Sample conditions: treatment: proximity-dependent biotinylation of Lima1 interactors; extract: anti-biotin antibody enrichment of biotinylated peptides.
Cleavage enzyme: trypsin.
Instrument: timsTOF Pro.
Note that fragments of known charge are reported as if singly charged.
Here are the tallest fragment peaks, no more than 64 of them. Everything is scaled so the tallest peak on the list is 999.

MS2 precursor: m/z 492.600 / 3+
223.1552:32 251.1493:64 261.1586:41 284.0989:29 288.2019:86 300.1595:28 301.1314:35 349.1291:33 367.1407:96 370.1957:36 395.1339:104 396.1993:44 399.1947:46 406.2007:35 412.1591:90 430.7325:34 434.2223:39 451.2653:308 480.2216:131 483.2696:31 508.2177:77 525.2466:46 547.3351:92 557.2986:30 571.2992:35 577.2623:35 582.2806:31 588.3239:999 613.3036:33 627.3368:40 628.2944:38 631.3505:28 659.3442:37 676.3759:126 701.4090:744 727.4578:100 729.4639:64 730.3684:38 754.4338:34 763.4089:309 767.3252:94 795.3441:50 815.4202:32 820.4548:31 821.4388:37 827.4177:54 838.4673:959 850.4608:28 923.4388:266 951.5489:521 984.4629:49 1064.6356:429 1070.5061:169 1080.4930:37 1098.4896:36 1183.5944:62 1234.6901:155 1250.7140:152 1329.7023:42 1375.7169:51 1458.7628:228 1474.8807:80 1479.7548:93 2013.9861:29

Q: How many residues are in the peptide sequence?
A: Residue count: 11.

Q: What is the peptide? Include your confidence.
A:
#1 [Gln->pyro-Glu]-QNWLIHLHYIR: 99%

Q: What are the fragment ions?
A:
- 223.1552: internal IH-CO
- 251.1493: internal IH
- 288.2019: y2
- 301.1314: internal NW
- 395.1339: b3-NH3
- 412.1591: b3
- 451.2653: y3
- 508.2177: b4-NH3
- 525.2466: b4
- 571.2992: y4-NH3
- 588.3239: y4
- 701.4090: y5
- 821.4388: y6-NH3
- 838.4673: y6
- 951.5489: y7
- 1064.6356: y8
- 1250.7140: y9

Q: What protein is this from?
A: BBSome complex member BBS4 (Bbs4, Q8C1Z7), residues 35 to 45.

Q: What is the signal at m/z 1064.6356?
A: What appears at m/z 1064.6356 is y8, namely the last 8 residues (LIHLHYIR), charge 1+.

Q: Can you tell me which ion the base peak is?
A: The annotation at m/z 588.3239 is y4, which stands for the last 4 residues (HYIR), charge 1+.